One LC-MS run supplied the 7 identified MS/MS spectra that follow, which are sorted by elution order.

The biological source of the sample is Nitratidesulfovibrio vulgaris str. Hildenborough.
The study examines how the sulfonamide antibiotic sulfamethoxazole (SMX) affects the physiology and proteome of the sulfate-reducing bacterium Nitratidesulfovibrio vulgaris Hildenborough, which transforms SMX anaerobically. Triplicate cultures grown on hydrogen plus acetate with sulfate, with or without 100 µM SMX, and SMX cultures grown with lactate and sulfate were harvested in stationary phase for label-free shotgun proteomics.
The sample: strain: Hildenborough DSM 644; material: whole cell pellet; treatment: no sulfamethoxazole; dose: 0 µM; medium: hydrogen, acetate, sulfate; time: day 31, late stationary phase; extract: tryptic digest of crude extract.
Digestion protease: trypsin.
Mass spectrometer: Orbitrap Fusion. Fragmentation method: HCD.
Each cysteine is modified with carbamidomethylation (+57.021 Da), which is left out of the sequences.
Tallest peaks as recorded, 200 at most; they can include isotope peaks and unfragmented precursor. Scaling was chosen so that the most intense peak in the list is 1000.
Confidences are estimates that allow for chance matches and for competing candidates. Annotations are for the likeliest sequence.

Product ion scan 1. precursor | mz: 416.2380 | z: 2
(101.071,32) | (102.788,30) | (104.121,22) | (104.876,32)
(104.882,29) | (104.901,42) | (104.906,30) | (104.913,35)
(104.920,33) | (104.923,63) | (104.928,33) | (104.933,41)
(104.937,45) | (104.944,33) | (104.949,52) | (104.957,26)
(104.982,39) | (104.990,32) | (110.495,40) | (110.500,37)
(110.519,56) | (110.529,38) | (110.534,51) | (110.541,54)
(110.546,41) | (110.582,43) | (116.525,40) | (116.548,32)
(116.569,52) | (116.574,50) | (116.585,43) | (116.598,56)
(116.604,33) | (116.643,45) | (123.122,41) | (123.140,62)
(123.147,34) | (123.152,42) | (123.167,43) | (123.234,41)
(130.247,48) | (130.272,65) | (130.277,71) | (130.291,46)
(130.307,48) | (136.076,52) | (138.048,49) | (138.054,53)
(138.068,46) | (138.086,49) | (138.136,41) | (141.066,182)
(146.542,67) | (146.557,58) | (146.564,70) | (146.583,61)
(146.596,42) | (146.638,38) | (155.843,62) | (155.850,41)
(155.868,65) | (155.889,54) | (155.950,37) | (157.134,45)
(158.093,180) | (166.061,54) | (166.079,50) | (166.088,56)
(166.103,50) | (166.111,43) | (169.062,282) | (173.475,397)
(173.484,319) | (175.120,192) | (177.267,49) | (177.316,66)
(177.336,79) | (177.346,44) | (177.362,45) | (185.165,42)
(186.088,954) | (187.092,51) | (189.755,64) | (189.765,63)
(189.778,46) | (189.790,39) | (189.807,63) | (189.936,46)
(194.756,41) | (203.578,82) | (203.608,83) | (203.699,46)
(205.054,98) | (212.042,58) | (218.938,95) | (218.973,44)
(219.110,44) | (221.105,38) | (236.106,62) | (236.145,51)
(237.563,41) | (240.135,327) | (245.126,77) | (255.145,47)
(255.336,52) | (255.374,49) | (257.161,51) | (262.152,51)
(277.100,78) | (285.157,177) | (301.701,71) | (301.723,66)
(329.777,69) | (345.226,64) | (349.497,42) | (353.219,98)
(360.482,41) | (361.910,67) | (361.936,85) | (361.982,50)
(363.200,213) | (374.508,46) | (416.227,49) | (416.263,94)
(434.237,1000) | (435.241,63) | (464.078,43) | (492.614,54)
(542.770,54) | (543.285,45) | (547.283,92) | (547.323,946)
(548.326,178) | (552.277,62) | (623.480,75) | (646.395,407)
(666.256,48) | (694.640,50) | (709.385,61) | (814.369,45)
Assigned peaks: 175.12 [y1 +R] | 262.15 [y2 +S] | 363.20 [y3 +T] | 434.24 [y4 +A] | 547.32 [y5 +L] | 646.40 [y6 +V] | 186.09 [b2 +AN] | 285.16 [b3 +V] | 245.13 [y2-NH3] | 416.23 [y4-H2O] | 169.06 [b2-NH3] | 158.09 [a2] | 257.16 [a3] | 187.09 [b2 iso1] | 435.24 [y4 iso1] | 548.33 [y5 iso1]
Possible peptides:
* ANVLATSR (99%)
Bonds covered: 6 of 7

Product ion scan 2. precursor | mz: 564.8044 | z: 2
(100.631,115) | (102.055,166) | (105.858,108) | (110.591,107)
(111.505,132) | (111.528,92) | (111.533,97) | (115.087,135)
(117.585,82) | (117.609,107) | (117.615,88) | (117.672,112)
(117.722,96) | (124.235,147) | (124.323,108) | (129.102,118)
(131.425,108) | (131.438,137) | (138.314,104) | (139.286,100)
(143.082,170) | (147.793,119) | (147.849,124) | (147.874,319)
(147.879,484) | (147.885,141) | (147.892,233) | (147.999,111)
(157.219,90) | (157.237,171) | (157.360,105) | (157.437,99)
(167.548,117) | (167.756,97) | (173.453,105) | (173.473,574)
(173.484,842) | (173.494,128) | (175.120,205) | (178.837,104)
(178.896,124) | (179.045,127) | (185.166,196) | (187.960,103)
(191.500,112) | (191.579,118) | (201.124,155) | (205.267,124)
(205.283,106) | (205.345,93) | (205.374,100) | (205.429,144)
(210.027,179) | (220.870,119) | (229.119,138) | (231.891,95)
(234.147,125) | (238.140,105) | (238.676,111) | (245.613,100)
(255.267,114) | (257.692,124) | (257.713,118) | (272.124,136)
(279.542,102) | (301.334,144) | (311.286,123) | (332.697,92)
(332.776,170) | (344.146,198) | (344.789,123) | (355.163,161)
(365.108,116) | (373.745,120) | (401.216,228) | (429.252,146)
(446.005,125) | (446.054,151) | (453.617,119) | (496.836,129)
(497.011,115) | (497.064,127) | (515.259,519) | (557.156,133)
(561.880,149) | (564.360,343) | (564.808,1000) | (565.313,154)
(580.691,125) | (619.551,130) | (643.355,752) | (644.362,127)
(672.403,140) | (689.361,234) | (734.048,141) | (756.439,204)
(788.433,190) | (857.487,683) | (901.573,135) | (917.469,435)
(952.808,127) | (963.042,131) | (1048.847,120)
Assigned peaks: 175.12 [y1 +R] | 401.22 [y3 +PE] | 515.26 [y4 +N] | 643.36 [y5 +K] | 756.44 [y6 +I] | 857.49 [y7 +T] | 429.25 [y7(2+)] | 143.08 [b2 +AA] | 272.12 [b3 +E] | 355.16 [b4-H2O] | 115.09 [a2] | 564.81 [precursor(2+)] | 102.06 [E immonium] | 565.31 [precursor(2+) iso1] | 644.36 [y5 iso1]
Possible peptides:
* AAETIKNPER (99%)
Bonds covered: 7 of 9

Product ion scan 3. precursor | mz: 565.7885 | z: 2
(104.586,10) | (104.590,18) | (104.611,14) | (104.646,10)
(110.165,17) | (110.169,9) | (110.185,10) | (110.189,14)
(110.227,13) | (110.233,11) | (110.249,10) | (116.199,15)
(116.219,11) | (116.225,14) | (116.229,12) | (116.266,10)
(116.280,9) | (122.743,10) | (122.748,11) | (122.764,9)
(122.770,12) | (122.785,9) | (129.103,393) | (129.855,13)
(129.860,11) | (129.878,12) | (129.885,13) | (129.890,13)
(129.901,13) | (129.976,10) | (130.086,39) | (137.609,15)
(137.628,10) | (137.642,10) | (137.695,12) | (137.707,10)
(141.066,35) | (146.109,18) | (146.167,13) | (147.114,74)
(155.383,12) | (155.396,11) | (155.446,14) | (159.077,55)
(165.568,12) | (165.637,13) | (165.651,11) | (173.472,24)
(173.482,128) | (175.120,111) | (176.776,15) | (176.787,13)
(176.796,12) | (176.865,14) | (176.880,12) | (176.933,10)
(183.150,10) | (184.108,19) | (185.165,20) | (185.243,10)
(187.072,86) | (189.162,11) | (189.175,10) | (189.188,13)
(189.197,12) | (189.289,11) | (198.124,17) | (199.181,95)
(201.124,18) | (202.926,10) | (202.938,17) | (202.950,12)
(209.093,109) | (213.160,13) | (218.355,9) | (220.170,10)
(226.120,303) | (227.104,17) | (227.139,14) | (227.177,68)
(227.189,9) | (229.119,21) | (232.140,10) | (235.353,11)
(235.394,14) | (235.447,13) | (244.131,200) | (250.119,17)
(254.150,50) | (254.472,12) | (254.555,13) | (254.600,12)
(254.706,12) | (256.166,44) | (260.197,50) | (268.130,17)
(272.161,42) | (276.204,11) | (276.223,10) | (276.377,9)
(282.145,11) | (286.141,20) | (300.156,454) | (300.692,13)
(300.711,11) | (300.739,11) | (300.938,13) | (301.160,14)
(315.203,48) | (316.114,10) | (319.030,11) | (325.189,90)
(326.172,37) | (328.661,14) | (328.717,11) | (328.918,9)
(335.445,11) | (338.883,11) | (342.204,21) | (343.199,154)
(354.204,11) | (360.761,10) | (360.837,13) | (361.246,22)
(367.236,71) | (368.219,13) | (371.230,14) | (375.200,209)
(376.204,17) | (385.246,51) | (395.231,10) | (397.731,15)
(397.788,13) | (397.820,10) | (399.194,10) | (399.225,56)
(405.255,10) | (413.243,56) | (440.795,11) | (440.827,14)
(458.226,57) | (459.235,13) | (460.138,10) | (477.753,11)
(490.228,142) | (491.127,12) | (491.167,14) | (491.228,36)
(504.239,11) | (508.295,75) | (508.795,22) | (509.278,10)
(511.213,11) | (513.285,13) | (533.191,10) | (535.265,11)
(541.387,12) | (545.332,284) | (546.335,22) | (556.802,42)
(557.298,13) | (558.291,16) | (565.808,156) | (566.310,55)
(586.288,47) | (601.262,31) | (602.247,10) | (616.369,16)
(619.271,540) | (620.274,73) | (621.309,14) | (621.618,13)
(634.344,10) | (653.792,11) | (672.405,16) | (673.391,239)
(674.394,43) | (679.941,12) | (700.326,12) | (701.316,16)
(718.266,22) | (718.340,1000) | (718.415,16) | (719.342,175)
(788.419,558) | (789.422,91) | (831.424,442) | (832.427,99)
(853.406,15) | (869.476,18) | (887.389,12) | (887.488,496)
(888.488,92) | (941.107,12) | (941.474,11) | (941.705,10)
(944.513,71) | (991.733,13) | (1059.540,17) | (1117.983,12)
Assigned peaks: 175.12 [y1 +R] | 375.20 [y3 +AE] | 490.23 [y4 +D] | 619.27 [y5 +E] | 718.34 [y6 +V] | 831.42 [y7 +L] | 944.51 [y8 +L] | 1059.54 [y9 +D] | 187.07 [b2 +AD] | 300.16 [b3 +L] | 413.24 [b4 +L] | 601.26 [y5-H2O] | 602.25 [y5-NH3] | 700.33 [y6-H2O] | 701.32 [y6-NH3] | 282.15 [b3-H2O] | 395.23 [b4-H2O] | 159.08 [a2] | 272.16 [a3] | 385.25 [a4] | 185.17 [internal LV-CO] | 199.18 [internal LL-CO] | 201.12 [internal DL-CO] | 213.16 [internal LV] | 227.18 [internal LL] | 229.12 [internal DL] | 316.11 [internal EDA] | 342.20 [internal DLL] | 376.20 [y3 iso1] | 491.23 [y4 iso1] | 620.27 [y5 iso1] | 719.34 [y6 iso1] | 832.43 [y7 iso1]
Possible peptides:
* ADLLVEDAER (99%)
Bonds covered: 8 of 9
Apparently also in the isolation window: DKVDGAPSTLK, 2+, precursor 565.81. Ions: 147.11 [y1] | 244.13 [b2] | 260.20 [y2] | 343.20 [b3] | 361.25 [y3] | 458.23 [b4] | 545.33 [y5] | 586.29 [b6] | 616.37 [y6] | 673.39 [y7] | 788.42 [y8] | 887.49 [y9]

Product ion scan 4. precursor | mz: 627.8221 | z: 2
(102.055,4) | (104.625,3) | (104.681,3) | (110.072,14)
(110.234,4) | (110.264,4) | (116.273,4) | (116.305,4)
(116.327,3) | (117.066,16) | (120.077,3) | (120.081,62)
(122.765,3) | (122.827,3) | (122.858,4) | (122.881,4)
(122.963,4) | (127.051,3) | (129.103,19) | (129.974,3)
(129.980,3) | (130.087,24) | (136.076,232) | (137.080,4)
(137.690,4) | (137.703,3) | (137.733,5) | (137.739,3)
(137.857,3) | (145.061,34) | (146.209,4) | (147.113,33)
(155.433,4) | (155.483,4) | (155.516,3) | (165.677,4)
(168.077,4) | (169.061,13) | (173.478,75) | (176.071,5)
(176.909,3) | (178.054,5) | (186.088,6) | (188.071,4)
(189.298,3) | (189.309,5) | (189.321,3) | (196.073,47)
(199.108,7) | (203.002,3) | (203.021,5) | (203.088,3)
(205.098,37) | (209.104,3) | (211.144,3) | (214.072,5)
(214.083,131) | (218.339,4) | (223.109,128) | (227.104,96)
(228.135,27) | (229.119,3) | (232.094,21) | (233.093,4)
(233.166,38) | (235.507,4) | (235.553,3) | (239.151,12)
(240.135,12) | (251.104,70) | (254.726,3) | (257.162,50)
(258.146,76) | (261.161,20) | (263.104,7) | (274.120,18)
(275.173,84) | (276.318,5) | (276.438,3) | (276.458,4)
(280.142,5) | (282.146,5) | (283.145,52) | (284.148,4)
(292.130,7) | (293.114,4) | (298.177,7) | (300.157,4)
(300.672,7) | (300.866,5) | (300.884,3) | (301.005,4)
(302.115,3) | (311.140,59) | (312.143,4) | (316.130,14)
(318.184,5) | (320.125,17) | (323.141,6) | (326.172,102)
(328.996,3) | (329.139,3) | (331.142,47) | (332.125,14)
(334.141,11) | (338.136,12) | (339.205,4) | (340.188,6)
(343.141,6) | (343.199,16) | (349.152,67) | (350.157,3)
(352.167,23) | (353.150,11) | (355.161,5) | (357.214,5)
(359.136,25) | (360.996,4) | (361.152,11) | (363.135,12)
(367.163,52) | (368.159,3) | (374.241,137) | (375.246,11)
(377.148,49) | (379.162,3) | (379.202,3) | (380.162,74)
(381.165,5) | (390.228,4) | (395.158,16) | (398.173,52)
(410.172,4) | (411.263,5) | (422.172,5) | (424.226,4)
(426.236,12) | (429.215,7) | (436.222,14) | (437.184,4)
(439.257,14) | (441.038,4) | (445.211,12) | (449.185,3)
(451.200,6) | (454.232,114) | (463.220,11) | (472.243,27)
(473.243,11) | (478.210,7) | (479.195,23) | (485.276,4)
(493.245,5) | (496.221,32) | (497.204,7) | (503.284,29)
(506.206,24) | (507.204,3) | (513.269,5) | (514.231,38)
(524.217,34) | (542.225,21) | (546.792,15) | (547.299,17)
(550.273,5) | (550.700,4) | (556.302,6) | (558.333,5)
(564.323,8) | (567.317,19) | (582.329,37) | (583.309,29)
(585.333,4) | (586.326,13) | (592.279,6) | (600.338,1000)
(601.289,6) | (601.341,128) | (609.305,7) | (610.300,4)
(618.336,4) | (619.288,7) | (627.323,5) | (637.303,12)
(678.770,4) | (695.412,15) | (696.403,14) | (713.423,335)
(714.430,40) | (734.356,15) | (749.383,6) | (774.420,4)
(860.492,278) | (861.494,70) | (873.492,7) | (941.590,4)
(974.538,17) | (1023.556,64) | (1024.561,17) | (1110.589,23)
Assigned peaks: 147.11 [y1 +K] | 275.17 [y2 +Q] | 374.24 [y3 +V] | 503.28 [y4 +E] | 600.34 [y5 +P] | 300.67 [y5(2+)] | 713.42 [y6 +I] | 357.21 [y6(2+)] | 860.49 [y7 +F] | 1023.56 [y8 +Y] | 1110.59 [y9 +S] | 145.06 [b2 +GS] | 232.09 [b3 +S] | 395.16 [b4 +Y] | 542.23 [b5 +F] | 129.10 [y1-H2O] | 130.09 [y1-NH3] | 257.16 [y2-H2O] | 258.15 [y2-NH3] | 485.28 [y4-H2O] | 582.33 [y5-H2O] | 583.31 [y5-NH3] | 695.41 [y6-H2O] | 696.40 [y6-NH3] | 546.79 [y9-H2O(2+)] | 127.05 [b2-H2O] | 214.08 [b3-H2O] | 377.15 [b4-H2O] | 524.22 [b5-H2O] | 637.30 [b6-H2O] | 734.36 [b7-H2O] | 117.07 [a2] | 367.16 [a4] | 514.23 [a5] | 199.11 [internal PE-CO] | 211.14 [internal IP] | 223.11 [internal SY-CO] | 227.10 [internal PE] | 228.14 [internal VQ] | 229.12 [internal EV] | 233.09 [internal SY-H2O] | 233.17 [internal FI-CO] | 251.10 [internal SY] | 261.16 [internal FI] | 283.15 [internal YF-CO] | 311.14 [internal YF] | 320.13 [internal SSY-H2O] | 326.17 [internal PEV] | 338.14 [internal SSY] | 340.19 [internal IPE] | 380.16 [internal SYF-H2O] | 398.17 [internal SYF] | 424.23 [internal YFI] | 439.26 [internal IPEV] | 454.23 [internal PEVQ] | 102.06 [E immonium] | 120.08 [F immonium] | 136.08 [Y immonium] | 137.08 [Y immonium iso1] | 284.15 [internal YF-CO iso1] | 312.14 [internal YF iso1] | 375.25 [y3 iso1] | 381.17 [internal SYF-H2O iso1] | 547.30 [y9-H2O(2+) iso1] | 601.34 [y5 iso1] | 714.43 [y6 iso1] | 861.49 [y7 iso1] | 1024.56 [y8 iso1]
Possible peptides:
* GSSYFIPEVQK (99%)
Bonds covered: 9 of 10

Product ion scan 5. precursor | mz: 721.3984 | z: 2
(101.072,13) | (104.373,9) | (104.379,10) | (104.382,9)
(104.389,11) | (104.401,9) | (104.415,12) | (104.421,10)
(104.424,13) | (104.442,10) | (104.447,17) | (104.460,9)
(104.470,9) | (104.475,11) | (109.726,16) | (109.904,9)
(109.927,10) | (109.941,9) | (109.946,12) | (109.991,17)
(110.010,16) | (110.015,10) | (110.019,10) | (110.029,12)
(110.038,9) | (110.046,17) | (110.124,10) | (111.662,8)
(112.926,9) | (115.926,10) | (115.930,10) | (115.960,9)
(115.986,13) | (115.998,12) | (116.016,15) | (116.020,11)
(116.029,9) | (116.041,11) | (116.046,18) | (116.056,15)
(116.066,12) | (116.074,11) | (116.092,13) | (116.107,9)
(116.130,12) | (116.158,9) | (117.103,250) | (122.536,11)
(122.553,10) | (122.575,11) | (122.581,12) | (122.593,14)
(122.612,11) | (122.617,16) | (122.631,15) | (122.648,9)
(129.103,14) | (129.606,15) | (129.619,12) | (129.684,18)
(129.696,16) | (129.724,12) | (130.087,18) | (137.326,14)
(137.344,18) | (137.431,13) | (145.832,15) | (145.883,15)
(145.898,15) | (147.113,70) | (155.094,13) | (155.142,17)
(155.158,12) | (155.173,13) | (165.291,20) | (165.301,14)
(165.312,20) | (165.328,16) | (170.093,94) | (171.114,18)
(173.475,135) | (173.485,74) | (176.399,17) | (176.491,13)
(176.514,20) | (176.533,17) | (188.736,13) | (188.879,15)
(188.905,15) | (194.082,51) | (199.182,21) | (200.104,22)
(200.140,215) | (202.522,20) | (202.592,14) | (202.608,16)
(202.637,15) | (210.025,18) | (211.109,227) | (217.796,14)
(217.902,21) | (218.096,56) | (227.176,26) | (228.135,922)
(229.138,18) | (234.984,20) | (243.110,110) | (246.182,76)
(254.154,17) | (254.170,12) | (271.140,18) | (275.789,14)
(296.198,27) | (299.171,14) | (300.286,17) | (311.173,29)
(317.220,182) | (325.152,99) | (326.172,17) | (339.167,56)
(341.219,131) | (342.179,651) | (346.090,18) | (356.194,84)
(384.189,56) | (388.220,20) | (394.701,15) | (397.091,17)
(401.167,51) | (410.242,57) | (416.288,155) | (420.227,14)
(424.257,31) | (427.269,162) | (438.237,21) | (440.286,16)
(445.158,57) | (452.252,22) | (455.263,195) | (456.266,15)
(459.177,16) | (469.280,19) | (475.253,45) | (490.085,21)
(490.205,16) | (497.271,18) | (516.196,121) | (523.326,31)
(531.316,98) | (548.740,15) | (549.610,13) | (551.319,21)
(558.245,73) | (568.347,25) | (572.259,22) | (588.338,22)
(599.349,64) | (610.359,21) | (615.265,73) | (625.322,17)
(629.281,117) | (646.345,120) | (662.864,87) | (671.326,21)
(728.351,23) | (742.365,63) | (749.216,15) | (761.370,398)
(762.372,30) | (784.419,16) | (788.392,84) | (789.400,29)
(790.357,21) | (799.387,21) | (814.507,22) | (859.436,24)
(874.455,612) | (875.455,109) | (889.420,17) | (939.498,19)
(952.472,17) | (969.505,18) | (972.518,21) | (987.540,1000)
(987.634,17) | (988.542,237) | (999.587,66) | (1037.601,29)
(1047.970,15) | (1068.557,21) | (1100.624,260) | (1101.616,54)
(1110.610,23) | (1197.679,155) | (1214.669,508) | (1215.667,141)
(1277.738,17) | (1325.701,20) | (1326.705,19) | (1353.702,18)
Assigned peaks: 147.11 [y1 +K] | 246.18 [y2 +V] | 317.22 [y3 +A] | 416.29 [y4 +V] | 531.32 [y5 +D] | 646.35 [y6 +D] | 761.37 [y7 +D] | 874.46 [y8 +I] | 987.54 [y9 +L] | 1100.62 [y10 +I] | 1214.67 [y11 +N] | 228.14 [b2 +VQ] | 342.18 [b3 +N] | 455.26 [b4 +I] | 568.35 [b5 +L] | 129.10 [y1-H2O] | 130.09 [y1-NH3] | 1325.70 [y12-NH3] | 662.86 [y12-H2O(2+)] | 211.11 [b2-NH3] | 325.15 [b3-NH3] | 438.24 [b4-NH3] | 551.32 [b5-NH3] | 200.14 [a2] | 427.27 [a4] | 171.11 [internal VA] | 199.18 [internal IL-CO] | 227.18 [internal IL] | 243.11 [internal QN] | 341.22 [internal NIL] | 346.09 [internal DDD] | 356.19 [internal QNI] | 401.17 [internal DDVA] | 445.16 [internal DDDV] | 459.18 [internal IDDD] | 469.28 [internal QNIL] | 101.07 [Q immonium] | 229.14 [b2 iso1] | 456.27 [b4 iso1] | 762.37 [y7 iso1] | 875.46 [y8 iso1] | 988.54 [y9 iso1] | 1215.67 [y11 iso1] | 1326.71 [y12-NH3 iso1]
Possible peptides:
* VQNILIDDDVAVK (99%)
Bonds covered: 11 of 12

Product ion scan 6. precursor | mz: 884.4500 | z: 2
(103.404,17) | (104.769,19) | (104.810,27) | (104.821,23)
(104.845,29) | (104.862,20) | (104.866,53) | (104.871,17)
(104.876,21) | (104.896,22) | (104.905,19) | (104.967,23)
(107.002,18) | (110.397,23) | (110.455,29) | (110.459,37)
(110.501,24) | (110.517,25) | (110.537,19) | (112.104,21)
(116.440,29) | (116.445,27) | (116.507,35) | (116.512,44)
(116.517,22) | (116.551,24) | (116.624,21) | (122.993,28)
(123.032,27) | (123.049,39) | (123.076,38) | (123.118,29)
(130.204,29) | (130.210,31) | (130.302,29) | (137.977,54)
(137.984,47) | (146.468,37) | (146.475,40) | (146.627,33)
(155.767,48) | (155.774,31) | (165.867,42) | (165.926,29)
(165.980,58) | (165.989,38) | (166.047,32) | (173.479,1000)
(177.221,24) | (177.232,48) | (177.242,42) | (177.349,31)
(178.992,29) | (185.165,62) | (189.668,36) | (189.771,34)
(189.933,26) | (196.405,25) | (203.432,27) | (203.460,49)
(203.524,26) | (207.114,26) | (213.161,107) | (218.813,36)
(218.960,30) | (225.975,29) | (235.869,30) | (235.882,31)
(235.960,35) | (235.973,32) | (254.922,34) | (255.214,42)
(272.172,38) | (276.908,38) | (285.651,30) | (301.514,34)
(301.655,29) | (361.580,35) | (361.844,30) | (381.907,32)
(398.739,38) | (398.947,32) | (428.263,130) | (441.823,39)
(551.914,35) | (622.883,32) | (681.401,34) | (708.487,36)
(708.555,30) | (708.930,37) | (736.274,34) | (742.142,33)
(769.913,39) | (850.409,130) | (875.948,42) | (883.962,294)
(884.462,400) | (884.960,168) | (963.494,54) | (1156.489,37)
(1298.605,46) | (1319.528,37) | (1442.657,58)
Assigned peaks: 428.26 [y4] | 850.41 [y8] | 963.49 [y9 +I] | 1298.61 [y12 +GDY] | 1442.66 [y14 +SG] | 213.16 [b2 +VL] | 185.17 [a2]
Possible peptides:
* VLISGGDYIYSGDPVGR (90%)
Bonds covered: 6 of 16

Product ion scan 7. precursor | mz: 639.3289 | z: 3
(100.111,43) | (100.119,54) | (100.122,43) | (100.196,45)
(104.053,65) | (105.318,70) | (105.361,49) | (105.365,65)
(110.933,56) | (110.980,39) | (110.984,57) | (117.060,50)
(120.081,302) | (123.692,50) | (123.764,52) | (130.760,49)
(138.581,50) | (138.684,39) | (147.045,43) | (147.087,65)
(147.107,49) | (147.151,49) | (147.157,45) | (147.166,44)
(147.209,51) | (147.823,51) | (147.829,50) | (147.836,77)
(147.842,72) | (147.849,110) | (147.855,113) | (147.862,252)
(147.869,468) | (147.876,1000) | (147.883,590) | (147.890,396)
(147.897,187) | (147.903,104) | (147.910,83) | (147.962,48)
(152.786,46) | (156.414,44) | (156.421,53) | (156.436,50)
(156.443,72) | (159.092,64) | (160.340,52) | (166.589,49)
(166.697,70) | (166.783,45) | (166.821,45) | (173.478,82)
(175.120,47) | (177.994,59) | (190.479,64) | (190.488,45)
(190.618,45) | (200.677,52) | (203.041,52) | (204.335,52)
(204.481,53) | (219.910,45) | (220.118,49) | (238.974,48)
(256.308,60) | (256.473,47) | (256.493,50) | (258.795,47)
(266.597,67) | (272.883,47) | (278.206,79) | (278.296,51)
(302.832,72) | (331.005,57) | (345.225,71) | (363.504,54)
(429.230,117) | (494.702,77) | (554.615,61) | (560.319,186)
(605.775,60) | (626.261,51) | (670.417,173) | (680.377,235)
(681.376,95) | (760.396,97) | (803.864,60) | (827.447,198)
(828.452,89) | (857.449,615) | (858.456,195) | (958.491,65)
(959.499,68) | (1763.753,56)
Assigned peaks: 175.12 [y1 +R] | 345.23 [y3 +LG] | 560.32 [y5 +SQ] | 760.40 [y7 +AE] | 857.45 [y8 +P] | 429.23 [y8(2+)] | 680.38 [b7] | 827.45 [b8 +F] | 958.49 [b9 +M] | 104.05 [M immonium] | 120.08 [F immonium] | 681.38 [b7 iso1] | 828.45 [b8 iso1] | 858.46 [y8 iso1] | 959.50 [b9 iso1]
Possible peptides:
* HLGGTTIFMTPAESQLGR (90%)
Bonds covered: 8 of 17